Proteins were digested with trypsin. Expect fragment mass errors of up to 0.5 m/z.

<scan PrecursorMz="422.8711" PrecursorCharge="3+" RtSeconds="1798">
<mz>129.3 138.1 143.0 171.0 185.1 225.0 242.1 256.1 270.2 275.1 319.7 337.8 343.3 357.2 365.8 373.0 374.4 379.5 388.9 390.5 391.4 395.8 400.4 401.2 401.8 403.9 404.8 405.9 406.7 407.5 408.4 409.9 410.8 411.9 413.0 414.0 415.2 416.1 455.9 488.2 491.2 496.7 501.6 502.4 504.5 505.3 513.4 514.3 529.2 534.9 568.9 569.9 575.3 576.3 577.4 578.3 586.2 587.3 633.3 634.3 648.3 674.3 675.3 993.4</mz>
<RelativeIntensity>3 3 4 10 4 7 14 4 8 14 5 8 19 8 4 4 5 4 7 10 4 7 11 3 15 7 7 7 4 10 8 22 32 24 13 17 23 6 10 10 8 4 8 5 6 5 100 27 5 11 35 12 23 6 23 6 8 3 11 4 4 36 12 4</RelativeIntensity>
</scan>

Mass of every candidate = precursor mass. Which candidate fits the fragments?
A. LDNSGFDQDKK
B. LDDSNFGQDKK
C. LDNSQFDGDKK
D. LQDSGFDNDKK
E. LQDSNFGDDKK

Choice D (LQDSGFDNDKK). Count of matched b and y ions: 7 for A, 5 for B, 5 for C, 12 for D and 10 for E.

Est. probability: 99%
Peak labels:
y2^2 138.1
b2-NH3 225.0
b2 242.1
y2 275.1
b3 357.2
y3 390.5
y8^2 455.9
b9^2 496.7
y9^2 513.4
y10^2 577.4
b6 648.3